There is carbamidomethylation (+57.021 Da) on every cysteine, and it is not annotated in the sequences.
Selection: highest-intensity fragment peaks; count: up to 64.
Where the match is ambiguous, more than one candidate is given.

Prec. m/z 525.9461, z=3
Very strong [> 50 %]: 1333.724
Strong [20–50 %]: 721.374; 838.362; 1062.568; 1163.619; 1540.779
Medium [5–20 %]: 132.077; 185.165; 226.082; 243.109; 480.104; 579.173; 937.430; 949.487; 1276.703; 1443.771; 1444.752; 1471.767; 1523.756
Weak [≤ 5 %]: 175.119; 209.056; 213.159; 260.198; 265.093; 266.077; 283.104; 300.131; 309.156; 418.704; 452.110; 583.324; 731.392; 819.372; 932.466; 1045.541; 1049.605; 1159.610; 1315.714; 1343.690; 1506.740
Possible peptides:
1) NQGLTLLDNRFER, probability 0.99
Molecular formula: C67H110N22O22
Calculated mass: 1574.8165 Da
Precursor error: -0.0 ppm
Measured neutral mass: 1574.816 Da
Ion assignments:
m/z 175.12: y1
m/z 226.08: b2-NH3
m/z 243.11: b2
m/z 283.10: b3-NH3
m/z 300.13: b3
m/z 418.70: y6(2+)
m/z 721.37: y5
m/z 731.39: y12(2+)
m/z 819.37: y6-NH3
m/z 932.47: y7-NH3
m/z 949.49: y7
m/z 1045.54: y8-NH3
m/z 1062.57: y8
m/z 1163.62: y9
m/z 1276.70: y10
m/z 1315.71: y11-H2O
m/z 1333.72: y11
m/z 1443.77: y12-H2O
m/z 1444.75: y12-NH3

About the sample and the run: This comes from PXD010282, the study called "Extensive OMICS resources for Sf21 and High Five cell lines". The study covers Spodoptera frugiperda and Trichoplusia ni. Experimental condition: strain: High Five; material: cells; extract: tryptic peptides, high pH reversed-phase prefractionated; method: MaxQuant Andromeda peak list, HCD FTMS. Digestion of the proteins employed trypsin. Processing: isotope clusters collapsed and converted to charge 1; other peaks left as measured.